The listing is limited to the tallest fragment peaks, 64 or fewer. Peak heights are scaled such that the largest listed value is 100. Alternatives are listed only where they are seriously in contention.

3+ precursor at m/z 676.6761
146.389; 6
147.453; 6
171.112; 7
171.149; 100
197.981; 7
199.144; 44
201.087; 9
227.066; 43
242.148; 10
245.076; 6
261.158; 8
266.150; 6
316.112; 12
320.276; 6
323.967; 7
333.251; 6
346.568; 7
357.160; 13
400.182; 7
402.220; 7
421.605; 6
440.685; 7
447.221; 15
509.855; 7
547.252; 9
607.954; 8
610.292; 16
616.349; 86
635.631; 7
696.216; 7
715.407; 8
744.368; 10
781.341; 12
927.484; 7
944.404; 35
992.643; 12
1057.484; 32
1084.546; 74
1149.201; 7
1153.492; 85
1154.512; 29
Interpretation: KSDFSSEYLQQVPVC(+57.02)IK
P(correct): 0.90
Modifications: carbamidomethylation on C15
Calculated monoisotopic mass: 2027.0034 Da
Precursor mass error: +1.5 ppm
Cleavages seen: 5 of 16
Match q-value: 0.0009
From protein: Laminin-like protein epi-1 (epi-1, Q21313)
Measured neutral mass: 2027.006 Da
Residues whose order the peaks leave open: K1-E7, P13-K17
Marked peaks:
146.389; 6 [?]
147.453; 6 [?]
171.112; 7 [?]
171.149; 100 [?]
197.981; 7 [?]
199.144; 44 [?]
201.087; 9 [?]
227.066; 43 [?]
242.148; 10 [?]
245.076; 6 [?]
261.158; 8 [?]
266.150; 6 [?]
316.112; 12 [?]
320.276; 6 [?]
323.967; 7 [?]
333.251; 6 [?]
346.568; 7 [?]
357.160; 13 [internal-PVC(+57.02)]
400.182; 7 [?]
402.220; 7 [y3-H2O+]
421.605; 6 [?]
440.685; 7 [?]
447.221; 15 [?]
509.855; 7 [?]
547.252; 9 [b5-H2O+]
607.954; 8 [?]
610.292; 16 [?]
616.349; 86 [y5+]
635.631; 7 [?]
696.216; 7 [?]
715.407; 8 [y6+]
744.368; 10 [?]
781.341; 12 [b7+]
927.484; 7 [?]
944.404; 35 [b8+]
992.643; 12 [?]
1057.484; 32 [b9+]
1084.546; 74 [?]
1149.201; 7 [?]
1153.492; 85 [?]
1154.512; 29 [?]

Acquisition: In terms of species, the sample is from Caenorhabditis elegans. Sample conditions: material: whole worm lysate, RNA bait pulldown; time: gravid adult; medium: NGM plates with E. coli HB101. Enzymatic digestion was performed using trypsin. Spectra were acquired on Q Exactive. Where isotope peaks gave a fragment's charge, it was converted to its singly charged m/z.